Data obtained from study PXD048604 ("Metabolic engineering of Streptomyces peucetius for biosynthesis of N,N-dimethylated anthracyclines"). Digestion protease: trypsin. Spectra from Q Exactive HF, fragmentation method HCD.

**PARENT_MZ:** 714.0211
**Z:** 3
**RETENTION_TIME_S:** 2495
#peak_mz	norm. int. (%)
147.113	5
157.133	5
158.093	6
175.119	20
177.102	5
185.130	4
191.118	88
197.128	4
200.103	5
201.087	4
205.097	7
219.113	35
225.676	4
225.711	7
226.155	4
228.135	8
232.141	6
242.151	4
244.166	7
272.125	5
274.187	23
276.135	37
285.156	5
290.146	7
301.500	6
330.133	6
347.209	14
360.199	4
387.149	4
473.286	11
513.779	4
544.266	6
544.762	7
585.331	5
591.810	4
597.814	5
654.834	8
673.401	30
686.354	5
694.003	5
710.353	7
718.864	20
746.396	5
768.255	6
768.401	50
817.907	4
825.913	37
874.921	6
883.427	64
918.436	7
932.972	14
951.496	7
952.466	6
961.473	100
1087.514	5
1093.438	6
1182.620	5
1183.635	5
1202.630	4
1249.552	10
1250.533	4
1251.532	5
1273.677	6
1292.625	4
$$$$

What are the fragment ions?
175.119 y1; 232.141 y2; 360.199 y3; 473.286 y4; 673.401 y6; 951.496 y8; 597.814 y10^2; 654.834 y11^2; 718.864 y12^2; 768.401 y13^2; 825.913 y14^2; 883.427 y15^2; 932.972 y16^2; 961.473 y17^2; 219.113 b2; 276.135 b3; 158.093 y1-NH3; 710.353 y12-NH3^2; 874.921 y15-NH3^2; 952.466 y17-H2O^2; 191.118 a2; 177.102 int(FG-CO); 205.097 int(FG); 228.135 int(VQ); 242.151 int(IQ); 272.125 int(GVD); 387.149 int(GVDD)

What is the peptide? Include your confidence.
AFGVDDVQNSRYDTVIQGR
ID confidence: 99%
Other possibilities: none close

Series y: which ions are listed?
y1, y2, y3, y4, y6, y8, y10, y11, y12, y13, y14, y15, y16 and y17.